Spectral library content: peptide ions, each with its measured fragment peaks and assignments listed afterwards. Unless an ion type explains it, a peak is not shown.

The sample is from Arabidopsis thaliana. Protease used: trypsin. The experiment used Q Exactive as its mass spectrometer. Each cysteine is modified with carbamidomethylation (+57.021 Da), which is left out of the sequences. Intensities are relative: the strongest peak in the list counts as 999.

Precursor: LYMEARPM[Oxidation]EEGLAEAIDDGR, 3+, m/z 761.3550
```text
1) 347.170 Th / 87 <y3>
2) 462.197 Th / 61 <y4>
3) 575.280 Th / 84 <y5>
4) 629.293 Th / 22 <y6-NH3>
5) 646.316 Th / 211 <y6>
6) 662.292 Th / 59 <b11++>
7) 757.352 Th / 36 <y7-H2O>
8) 764.380 Th / 42 <b6>
9) 775.358 Th / 179 <y7>
10) 837.893 Th / 44 <y15++>
11) 841.416 Th / 120 <y16-CH4SO++>
12) 846.398 Th / 255 <y8>
13) 873.411 Th / 171 <y16++>
14) 905.936 Th / 137 <y17-CH4SO++>
15) 937.934 Th / 277 <y17++>
16) 971.455 Th / 635 <y18-CH4SO++>
17) 994.449 Th / 67 <y18-H2O++>
18) 1003.454 Th / 999 <y18++>
19) 1016.503 Th / 107 <y10>
20) 1052.988 Th / 172 <y19-CH4SO++>
21) 1084.986 Th / 276 <y19++>
22) 1323.578 Th / 238 <b11>
```
Match confidence: 99%

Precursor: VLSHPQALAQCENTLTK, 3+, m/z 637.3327
```text
1) 410.242 Th / 98 <internal PQAL>
2) 437.256 Th / 176 <b4>
3) 462.295 Th / 104 <y4>
4) 488.237 Th / 166 <y8-H2O++>
5) 576.339 Th / 170 <y5>
6) 662.363 Th / 121 <b6>
7) 705.382 Th / 585 <y6>
8) 733.405 Th / 999 <b7>
9) 846.484 Th / 647 <b8>
10) 865.405 Th / 979 <y7>
11) 917.524 Th / 399 <b9>
12) 976.442 Th / 323 <y8-NH3>
13) 993.464 Th / 407 <y8>
14) 1045.585 Th / 127 <b10>
15) 1064.503 Th / 416 <y9>
```
Match confidence: 99%

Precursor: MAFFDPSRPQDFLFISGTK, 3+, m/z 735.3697
```text
1) 350.154 Th / 61 <b3>
2) 392.210 Th / 85 <y4>
3) 505.299 Th / 41 <y5>
4) 652.367 Th / 53 <y6>
5) 681.334 Th / 54 <internal PSRPQD>
6) 787.921 Th / 73 <y14-H2O++>
7) 796.931 Th / 999 <y14++>
8) 845.935 Th / 18 <y15-NH3++>
9) 854.442 Th / 265 <y15++>
10) 912.514 Th / 33 <y8>
11) 918.961 Th / 15 <y16-H2O++>
12) 927.974 Th / 335 <y16++>
13) 1001.507 Th / 358 <y17++>
14) 1037.028 Th / 169 <y18++>
15) 1252.650 Th / 72 <y11>
```
Match confidence: 99%

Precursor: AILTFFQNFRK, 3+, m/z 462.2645
```text
1) 420.230 Th / 278 <y6++>
2) 493.762 Th / 456 <y7++>
3) 544.286 Th / 604 <y8++>
4) 600.832 Th / 393 <y9++>
5) 675.360 Th / 125 <y5-NH3>
6) 692.388 Th / 573 <y5>
7) 839.456 Th / 999 <y6>
8) 986.521 Th / 770 <y7>
9) 1087.570 Th / 330 <y8>
```
Match confidence: 99%